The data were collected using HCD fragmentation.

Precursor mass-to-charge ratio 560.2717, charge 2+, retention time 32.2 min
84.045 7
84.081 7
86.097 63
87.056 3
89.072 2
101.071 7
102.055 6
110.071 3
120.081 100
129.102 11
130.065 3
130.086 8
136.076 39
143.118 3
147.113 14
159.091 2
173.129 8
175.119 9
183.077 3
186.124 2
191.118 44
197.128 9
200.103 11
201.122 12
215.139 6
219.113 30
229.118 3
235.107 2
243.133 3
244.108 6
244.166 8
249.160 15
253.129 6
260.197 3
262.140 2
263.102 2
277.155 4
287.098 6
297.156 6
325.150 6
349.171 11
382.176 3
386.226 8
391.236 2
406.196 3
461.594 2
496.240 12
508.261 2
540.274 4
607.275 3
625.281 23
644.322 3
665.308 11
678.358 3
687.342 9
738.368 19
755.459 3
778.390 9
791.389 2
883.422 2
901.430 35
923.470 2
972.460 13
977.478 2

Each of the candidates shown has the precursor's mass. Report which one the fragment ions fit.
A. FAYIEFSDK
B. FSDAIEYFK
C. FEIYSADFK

Candidate A. Number of matched b and y ions: 10 for A, 3 for B and 2 for C.

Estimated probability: 0.99
Fragment matches: 84.045: immonium E-H2O, 84.081: immonium K-NH3, 86.097: immonium L/I, 102.055: immonium E, 120.081: immonium F, 129.102: y1-H2O, 130.086: y1-NH3, 136.076: immonium Y, 147.113: y1, 191.118: a2, 215.139: internal-IE-CO, 219.113: b2, 235.107: internal-AY, 243.133: internal-IE, 249.160: internal-YI-CO, 262.140: y2, 277.155: internal-YI, 349.171: y3, 382.176: b3, 406.196: internal-YIE, 496.240: y4, 607.275: y5-H2O, 625.281: y5, 738.368: y6, 883.422: y7-H2O, 901.430: y7, 972.460: y8